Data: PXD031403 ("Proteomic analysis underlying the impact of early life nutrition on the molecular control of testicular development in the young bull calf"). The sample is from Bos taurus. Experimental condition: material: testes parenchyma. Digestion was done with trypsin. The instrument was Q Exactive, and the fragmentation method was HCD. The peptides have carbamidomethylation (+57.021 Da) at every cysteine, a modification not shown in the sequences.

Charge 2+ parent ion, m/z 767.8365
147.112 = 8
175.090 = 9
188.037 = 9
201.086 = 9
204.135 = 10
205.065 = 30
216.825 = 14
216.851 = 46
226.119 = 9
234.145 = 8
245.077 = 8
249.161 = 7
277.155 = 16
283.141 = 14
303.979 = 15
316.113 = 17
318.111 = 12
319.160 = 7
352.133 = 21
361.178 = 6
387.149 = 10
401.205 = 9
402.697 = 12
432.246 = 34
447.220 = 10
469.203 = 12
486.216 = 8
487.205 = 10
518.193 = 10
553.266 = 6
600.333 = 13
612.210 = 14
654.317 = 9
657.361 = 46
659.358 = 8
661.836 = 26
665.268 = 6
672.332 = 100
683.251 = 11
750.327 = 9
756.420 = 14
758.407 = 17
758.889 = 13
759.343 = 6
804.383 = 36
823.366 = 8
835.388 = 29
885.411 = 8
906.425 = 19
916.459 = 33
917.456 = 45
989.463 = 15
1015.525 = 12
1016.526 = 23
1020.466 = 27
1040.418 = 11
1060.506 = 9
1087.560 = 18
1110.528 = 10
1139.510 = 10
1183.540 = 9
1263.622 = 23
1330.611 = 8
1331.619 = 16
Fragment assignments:
147.11	y1 +K
204.14	y2 +G
319.16	y3 +D
447.22	y4 +Q
672.33	y6 +PQ
835.39	y7 +Y
906.43	y8 +A
1020.47	y9 +N
1183.54	y10 +Y
1330.61	y11 +F
205.07	b2 +GM[+15.9949]
352.13	b3 +F
654.32	y6-H2O
612.21	b5-NH3
683.25	b6-NH3
469.20	int(PQQD)
Proposed peptide: GM[+15.9949]FYNAYPQQDGK
Match probability: 99%
Other contenders: none
Mods: oxidation on M2
Molecular formula: C68H95N17O22S
Matched intensity: 31%
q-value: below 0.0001
Taxon: Bos taurus
Precursor neutral mass: 1533.658 Da
Apparently also in the isolation window: MADEAVCVGPAPTSK [z=2] - y2 234.15, b3 318.11, y4 432.25, b5 518.19, y6 600.33, y7 657.36, y9 916.46, y10 1015.53